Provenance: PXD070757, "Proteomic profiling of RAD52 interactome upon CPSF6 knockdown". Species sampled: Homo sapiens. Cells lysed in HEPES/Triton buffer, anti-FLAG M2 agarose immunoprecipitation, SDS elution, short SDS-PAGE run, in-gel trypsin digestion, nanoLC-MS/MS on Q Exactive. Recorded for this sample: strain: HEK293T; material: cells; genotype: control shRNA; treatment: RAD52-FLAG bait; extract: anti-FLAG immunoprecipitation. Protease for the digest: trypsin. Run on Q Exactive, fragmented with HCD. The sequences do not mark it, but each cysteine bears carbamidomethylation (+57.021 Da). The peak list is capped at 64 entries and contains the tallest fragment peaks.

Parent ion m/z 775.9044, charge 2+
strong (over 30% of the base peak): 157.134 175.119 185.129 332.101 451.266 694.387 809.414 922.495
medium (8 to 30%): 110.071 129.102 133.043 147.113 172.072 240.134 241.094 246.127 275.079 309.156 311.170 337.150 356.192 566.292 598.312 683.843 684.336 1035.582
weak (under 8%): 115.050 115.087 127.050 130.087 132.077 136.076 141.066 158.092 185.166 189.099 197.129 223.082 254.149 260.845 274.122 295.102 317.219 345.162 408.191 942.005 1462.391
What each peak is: 133.043 = imm. C(cam); 136.076 = imm. Y; 157.134 = a2; 158.092 = y1-17; 172.072 = int. GN; 175.119 = y1; 185.129 = b2; 246.127 = int. CI-28; 274.122 = int. CI; 275.079 = int. NC; 332.101 = int. GNC; 356.192 = b4; 451.266 = y3; 566.292 = y4; 598.312 = y9(2+); 683.843 = y11(2+); 694.387 = y5; 809.414 = y6; 922.495 = y7; 1035.582 = y8
Proposed peptides:
1) ALGNCILDKDYLR (confidence 0.99)
Error: +1.3 ppm
Share of listed intensity explained: 74%
Source protein: DNA repair protein RAD52 homolog (RAD52, P43351)
Location: 161-173
Order not fixed by the main ion series: A1-L2, G3-N4, Y11-L12